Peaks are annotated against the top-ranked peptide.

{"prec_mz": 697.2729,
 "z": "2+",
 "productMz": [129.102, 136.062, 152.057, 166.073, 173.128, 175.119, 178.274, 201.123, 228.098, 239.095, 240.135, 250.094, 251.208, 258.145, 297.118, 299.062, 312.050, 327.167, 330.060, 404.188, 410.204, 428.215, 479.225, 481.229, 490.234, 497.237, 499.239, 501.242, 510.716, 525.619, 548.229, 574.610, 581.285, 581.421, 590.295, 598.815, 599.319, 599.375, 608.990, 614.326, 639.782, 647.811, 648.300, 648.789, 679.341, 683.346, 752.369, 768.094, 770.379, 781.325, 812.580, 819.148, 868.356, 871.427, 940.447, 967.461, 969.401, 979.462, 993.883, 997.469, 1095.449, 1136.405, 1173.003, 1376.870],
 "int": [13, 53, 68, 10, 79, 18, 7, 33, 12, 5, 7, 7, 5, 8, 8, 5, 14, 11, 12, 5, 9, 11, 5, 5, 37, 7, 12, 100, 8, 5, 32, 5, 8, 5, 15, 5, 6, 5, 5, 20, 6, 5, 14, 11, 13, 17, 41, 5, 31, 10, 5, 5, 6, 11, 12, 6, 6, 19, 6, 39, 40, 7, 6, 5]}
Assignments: 173.128: a2; 175.119: y1; 201.123: b2; 240.135: b3-H2O; 258.145: b3; 327.167: b4-H3PO4; 404.188: y3; 428.215: b5-H3PO4; 501.242: y4; 548.229: y10-H3PO4++; 614.326: y5; 683.346: y6-H3PO4; 770.379: y7-H3PO4; 781.325: y6; 868.356: y7; 871.427: y8-H3PO4; 969.401: y8; 1095.449: y10-H3PO4; 1136.405: y9
Best match: SLGS[+79.9663]TSS[+79.9663]LPNDR, probability 98%
Elemental formula: C49H86N16O27P2; Error: -0.8 ppm; Share of listed intensity explained: 45%; Bond coverage: 9 of 11; Residues the ladder does not order: S1-L2, N10-D11

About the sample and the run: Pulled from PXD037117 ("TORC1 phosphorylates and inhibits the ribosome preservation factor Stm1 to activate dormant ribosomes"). Organisms in this study: Saccharomyces cerevisiae and Homo sapiens. Sample conditions: extract: phosphopeptides (Fe(III)-IMAC enrichment). Mass spectrometer used: Orbitrap Fusion Lumos.